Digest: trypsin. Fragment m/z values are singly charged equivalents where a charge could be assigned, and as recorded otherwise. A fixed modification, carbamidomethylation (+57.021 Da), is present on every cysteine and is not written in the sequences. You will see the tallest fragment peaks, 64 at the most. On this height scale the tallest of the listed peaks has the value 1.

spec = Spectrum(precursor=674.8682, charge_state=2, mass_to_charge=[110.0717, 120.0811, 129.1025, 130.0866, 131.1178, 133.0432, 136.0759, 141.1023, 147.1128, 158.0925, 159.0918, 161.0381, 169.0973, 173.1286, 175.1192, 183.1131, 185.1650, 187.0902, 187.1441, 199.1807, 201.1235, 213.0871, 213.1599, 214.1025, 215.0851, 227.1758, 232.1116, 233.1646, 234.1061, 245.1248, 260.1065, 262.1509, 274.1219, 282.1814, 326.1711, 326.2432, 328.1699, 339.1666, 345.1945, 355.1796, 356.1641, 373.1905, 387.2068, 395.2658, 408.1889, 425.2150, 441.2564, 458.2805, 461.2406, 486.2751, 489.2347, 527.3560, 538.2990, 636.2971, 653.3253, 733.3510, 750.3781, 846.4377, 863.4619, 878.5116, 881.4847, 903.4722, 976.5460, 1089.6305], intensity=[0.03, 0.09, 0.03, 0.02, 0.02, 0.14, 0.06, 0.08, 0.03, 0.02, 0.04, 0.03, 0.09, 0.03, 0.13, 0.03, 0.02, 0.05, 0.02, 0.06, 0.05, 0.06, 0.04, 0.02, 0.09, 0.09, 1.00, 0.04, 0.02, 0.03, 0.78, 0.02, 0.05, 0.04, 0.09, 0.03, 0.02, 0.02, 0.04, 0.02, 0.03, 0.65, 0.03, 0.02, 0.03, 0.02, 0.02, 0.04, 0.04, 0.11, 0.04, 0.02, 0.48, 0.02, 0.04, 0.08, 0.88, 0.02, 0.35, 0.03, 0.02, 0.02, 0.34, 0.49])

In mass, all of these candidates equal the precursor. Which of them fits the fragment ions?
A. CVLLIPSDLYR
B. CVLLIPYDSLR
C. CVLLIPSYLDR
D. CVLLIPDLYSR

Result: D, CVLLIPDLYSR. Totals of matched b and y ions: 9 for A, 9 for B, 9 for C and 12 for D.

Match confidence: near certain
Peaks accounted for: 175.1192 = y1; 262.1509 = y2; 425.2150 = y3; 538.2990 = y4; 653.3253 = y5; 750.3781 = y6; 863.4619 = y7; 976.5460 = y8; 1089.6305 = y9; 260.1065 = b2; 373.1905 = b3; 486.2751 = b4; 158.0925 = y1-NH3; 245.1248 = y2-NH3; 408.1889 = y3-NH3; 636.2971 = y5-NH3; 733.3510 = y6-NH3; 846.4377 = y7-NH3; 355.1796 = b3-H2O; 133.0432 = a1; 232.1116 = a2; 345.1945 = a3; 458.2805 = a4; 185.1650 = int(VL-CO); 199.1807 = int(LL-CO); 213.0871 = int(PD); 213.1599 = int(VL); 227.1758 = int(LL); 326.1711 = int(IPD); 326.2432 = int(VLL); 489.2347 = int(PDLY); 136.0759 = Imm-Y